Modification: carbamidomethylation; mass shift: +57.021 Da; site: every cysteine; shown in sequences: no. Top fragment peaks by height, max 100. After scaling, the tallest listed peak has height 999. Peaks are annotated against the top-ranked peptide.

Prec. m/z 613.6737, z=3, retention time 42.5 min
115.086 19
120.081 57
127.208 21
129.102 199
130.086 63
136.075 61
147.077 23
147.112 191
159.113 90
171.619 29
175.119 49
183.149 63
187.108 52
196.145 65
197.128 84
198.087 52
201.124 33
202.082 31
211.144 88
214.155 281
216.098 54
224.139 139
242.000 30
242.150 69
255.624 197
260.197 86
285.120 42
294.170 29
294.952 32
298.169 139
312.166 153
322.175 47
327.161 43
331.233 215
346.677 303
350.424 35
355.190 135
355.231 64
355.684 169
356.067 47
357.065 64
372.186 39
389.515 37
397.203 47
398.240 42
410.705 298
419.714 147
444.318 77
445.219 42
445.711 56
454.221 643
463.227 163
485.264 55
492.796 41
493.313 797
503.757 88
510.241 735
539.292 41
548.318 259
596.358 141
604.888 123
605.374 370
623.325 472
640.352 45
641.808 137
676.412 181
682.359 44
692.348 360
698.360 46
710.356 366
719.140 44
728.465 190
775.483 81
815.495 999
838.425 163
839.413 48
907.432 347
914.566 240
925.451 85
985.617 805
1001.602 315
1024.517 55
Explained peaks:
* 147.112 = y1
* 260.197 = y2
* 331.233 = y3
* 444.318 = y4
* 728.465 = y7
* 815.495 = y8
* 914.566 = y9
* 1001.602 = y10
* 294.170 = b2
* 510.241 = b4
* 255.624 = b4^2+
* 623.325 = b5
* 312.166 = b5^2+
* 710.356 = b6
* 355.684 = b6^2+
* 838.425 = b7
* 419.714 = b7^2+
* 925.451 = b8
* 463.227 = b8^2+
* 1024.517 = b9
* 641.808 = b12^2+
* 129.102 = y1-H2O
* 130.086 = y1-NH3
* 692.348 = b6-H2O
* 346.677 = b6-H2O^2+
* 410.705 = b7-H2O^2+
* 907.432 = b8-H2O
* 454.221 = b8-H2O^2+
* 503.757 = b9-H2O^2+
* 682.359 = a6
* 159.113 = SV-CO internal
* 187.108 = SV internal
* 198.087 = SQ-H2O internal
* 201.124 = IS internal
* 202.082 = SN internal
* 216.098 = SQ internal
* 355.231 = GLIA internal
* 372.186 = SNGL internal
* 398.240 = NGLI internal
Best hit: RHTDISQSVSNGLIAIK - 0.99
Mods: none
Theoretical neutral mass: 1838.0010 Da
Species: Homo sapiens
Measured neutral mass: 1837.999 Da

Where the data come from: Derived from Homo sapiens. Enzyme: trypsin. Fragmentation by HCD.